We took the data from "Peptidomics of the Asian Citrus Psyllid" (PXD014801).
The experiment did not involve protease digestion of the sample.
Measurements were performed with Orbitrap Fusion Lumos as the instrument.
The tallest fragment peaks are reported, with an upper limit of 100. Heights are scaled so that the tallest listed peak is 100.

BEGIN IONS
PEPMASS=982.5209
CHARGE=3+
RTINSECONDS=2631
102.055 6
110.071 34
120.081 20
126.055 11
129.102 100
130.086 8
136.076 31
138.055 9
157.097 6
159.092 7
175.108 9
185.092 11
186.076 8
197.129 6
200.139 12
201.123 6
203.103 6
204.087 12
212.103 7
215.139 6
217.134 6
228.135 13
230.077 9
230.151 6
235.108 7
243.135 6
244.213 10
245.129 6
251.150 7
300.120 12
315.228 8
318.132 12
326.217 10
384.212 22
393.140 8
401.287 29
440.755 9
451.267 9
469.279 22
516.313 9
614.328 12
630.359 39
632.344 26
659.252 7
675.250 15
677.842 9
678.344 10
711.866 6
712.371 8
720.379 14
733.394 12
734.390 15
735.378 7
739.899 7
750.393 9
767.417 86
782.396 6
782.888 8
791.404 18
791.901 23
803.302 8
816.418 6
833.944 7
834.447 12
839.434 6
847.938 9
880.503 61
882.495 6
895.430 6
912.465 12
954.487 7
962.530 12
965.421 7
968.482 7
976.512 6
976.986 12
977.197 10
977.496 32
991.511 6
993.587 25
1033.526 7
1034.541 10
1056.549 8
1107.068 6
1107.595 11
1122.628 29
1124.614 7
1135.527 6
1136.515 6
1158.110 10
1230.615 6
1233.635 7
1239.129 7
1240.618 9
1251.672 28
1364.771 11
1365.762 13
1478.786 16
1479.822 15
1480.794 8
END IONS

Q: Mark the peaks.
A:
y6: 767.417
y7: 880.503
y5: 630.359
H immonium: 110.071
Y immonium: 136.076
y3: 401.287
y9: 1122.628
y10: 1251.672
b5: 632.344
y8: 993.587
b13++ iso1: 791.901
y6++: 384.212
b4: 469.279
b13++: 791.404
y12: 1478.786
b12++: 734.390
internal NI: 228.135
y11 iso1: 1365.762
internal NI-CO: 200.139
b5-H2O: 614.328
b7: 834.447
b16++: 976.986
b15++: 912.465
b6: 733.394
b8: 962.530
b9-H2O: 1107.595
y11: 1364.771
a2: 185.092
b11++ iso1: 678.344
internal DN: 230.077
internal TT-CO: 175.108
b14++: 847.938
y4: 516.313
y7++: 440.755
y6-NH3: 750.393
b11++: 677.842
b10: 1240.618
b4-H2O: 451.267
internal YDN: 393.140
y17++: 1056.549
b13-NH3++: 782.888
y20++: 1239.129
y12++: 739.899
internal IH: 251.150
b17++: 1033.526
b16-NH3++: 968.482
b7-H2O: 816.418
precursor-H2O+++: 976.512
y20-NH3++: 1230.615
internal LE: 243.135
internal TT: 203.103
E immonium: 102.055
internal LE-CO: 215.139
y18++: 1107.068
b14-NH3++: 839.434
internal TK: 230.151
b13-H2O++: 782.396

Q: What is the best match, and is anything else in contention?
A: [Gln->pyro-Glu]-QTKKYTTKYDNINLEEIIHNDRLL - confident

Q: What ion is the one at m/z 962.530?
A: m/z 962.530 is labelled b8, which refers to the first 8 residues (QTKKYTTK), charge 1+.

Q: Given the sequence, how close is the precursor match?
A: The m/z calculates to 982.5171, so the error is +3.9 ppm.

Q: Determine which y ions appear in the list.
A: y3, y4, y5, y6, y7, y8, y9, y10, y11, y12, y17, y18 and y20.

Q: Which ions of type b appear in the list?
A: b4, b5, b6, b7, b8, b10, b11, b12, b13, b14, b15, b16 and b17.